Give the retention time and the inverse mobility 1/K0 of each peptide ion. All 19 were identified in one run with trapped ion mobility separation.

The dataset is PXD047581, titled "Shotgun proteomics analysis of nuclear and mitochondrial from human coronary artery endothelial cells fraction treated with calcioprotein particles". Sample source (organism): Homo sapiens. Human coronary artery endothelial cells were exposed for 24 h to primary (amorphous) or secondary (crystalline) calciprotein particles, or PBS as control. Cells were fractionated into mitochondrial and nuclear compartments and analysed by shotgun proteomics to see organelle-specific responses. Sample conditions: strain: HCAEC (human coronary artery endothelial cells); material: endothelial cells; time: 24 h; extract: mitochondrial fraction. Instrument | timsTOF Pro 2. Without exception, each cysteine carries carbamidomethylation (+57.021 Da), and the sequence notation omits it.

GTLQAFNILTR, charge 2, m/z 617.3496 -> 1/K0 0.927, RT 38.4 min
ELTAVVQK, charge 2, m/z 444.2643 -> 1/K0 0.781, RT 12.9 min
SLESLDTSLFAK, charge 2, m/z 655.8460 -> 1/K0 0.952, RT 37.7 min
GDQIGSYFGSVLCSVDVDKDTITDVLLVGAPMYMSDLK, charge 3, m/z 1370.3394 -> 1/K0 1.259, RT 54.1 min
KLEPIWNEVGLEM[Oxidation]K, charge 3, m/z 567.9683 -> 1/K0 0.805, RT 34.4 min
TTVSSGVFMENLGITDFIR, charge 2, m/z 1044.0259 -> 1/K0 1.195, RT 51.0 min
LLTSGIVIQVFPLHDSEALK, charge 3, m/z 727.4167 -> 1/K0 1.007, RT 47.5 min
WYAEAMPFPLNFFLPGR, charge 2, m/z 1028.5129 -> 1/K0 1.177, RT 54.3 min
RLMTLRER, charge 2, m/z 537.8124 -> 1/K0 0.878, RT 11.6 min
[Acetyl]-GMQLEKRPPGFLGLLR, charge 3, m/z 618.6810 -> 1/K0 0.905, RT 30.8 min
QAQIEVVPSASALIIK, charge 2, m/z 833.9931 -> 1/K0 1.085, RT 41.8 min
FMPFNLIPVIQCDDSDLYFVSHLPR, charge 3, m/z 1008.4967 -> 1/K0 1.152, RT 53.0 min
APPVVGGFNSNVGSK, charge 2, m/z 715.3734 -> 1/K0 0.973, RT 21.6 min
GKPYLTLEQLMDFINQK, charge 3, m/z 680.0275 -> 1/K0 0.840, RT 50.7 min
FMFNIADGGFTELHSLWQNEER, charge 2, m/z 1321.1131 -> 1/K0 1.354, RT 50.7 min
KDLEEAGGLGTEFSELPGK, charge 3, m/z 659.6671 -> 1/K0 0.821, RT 31.7 min
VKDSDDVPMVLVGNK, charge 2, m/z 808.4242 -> 1/K0 1.054, RT 25.1 min
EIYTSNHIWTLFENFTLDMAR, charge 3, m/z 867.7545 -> 1/K0 0.968, RT 52.6 min
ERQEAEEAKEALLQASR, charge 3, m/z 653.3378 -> 1/K0 0.905, RT 18.3 min